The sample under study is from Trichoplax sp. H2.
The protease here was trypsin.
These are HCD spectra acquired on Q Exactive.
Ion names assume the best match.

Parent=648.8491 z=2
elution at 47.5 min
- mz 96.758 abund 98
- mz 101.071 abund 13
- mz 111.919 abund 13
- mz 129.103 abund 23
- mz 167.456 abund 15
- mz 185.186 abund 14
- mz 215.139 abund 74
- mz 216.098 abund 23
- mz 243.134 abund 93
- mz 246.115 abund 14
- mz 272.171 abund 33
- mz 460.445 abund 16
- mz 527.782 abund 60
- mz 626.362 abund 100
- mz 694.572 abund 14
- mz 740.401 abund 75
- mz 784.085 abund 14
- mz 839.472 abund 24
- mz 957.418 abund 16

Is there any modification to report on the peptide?
No modifications to list.

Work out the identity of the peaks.
272.171 [y2], 626.362 [y5], 740.401 [y6], 839.472 [y7], 527.782 [y9++], 243.134 [b2], 215.139 [a2], 216.098 [internal-SQ], 101.071 [immonium Q]

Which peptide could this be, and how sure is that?
IESQVNPEKPR
Confidence in the match: 0.99
Also possible: none found

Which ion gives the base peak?
The m/z 626.362 peak is y5, meaning the last 5 residues (PEKPR), charge 1+.